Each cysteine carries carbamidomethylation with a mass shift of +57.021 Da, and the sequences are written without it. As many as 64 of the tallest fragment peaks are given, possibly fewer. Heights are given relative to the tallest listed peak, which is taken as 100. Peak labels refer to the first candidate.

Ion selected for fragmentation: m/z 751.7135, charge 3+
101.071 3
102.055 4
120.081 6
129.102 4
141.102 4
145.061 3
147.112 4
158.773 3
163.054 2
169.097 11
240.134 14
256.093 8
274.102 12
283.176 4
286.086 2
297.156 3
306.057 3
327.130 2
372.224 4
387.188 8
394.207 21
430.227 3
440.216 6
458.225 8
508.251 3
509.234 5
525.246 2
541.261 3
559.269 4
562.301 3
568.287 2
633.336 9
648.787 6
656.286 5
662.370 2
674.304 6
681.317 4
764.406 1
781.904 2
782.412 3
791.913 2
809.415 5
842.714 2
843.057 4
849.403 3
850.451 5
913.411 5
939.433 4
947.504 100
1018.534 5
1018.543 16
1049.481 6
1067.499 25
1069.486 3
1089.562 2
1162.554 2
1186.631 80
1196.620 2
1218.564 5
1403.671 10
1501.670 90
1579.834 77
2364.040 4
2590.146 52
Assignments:
147.11	y1 +K
662.37	y6
850.45	y8 +ST
947.50	y9 +P
1018.54	y10 +A
1186.63	y12 +PA
1579.83	y16
145.06	b2 +GS
274.10	b3 +E
387.19	b4 +L
458.23	b5 +A
559.27	b6 +T
674.30	b7 +D
939.43	b10 +PPA
1067.50	b11 +Q
1403.67	b15
129.10	y1-H2O
781.90	y16-NH3++
256.09	b3-H2O
440.22	b5-H2O
541.26	b6-H2O
656.29	b7-H2O
1049.48	b11-H2O
1218.56	b13-NH3
430.23	a5
141.10	internal-PA-CO
169.10	internal-PA
240.13	internal-PAA
297.16	internal-PAQ
394.21	internal-PPAQ
562.30	internal-PPAQPA
101.07	immonium Q
102.06	immonium E
782.41	y16-NH3++ isotope
Hits: {"GSELATDPPAQPAAPSTTSEVVK": "99%"}
Mods: none
Elemental formula: C96H157N25O37
Calculated mass: 2252.1172 Da
Bond coverage: 13 of 22
Order not shown by the fragments: G1-S2, P8-A10, P12-A13, S16-T17, T18-V22

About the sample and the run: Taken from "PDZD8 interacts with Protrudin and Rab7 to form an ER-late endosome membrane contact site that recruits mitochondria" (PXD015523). Organism of origin: Homo sapiens. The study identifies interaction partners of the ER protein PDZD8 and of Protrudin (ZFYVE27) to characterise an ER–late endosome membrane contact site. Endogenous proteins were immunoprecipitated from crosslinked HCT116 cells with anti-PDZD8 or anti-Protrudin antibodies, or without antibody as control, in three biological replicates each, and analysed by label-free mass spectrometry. Sample conditions: strain: HCT116; material: cells; treatment: DSP crosslinking; extract: immunoprecipitation, on-bead tryptic digest. Protease used: trypsin. Spectrometer: Q Exactive Plus. Peaks come from MaxQuant's processed lists, in which most multiply charged fragments are given as 1+.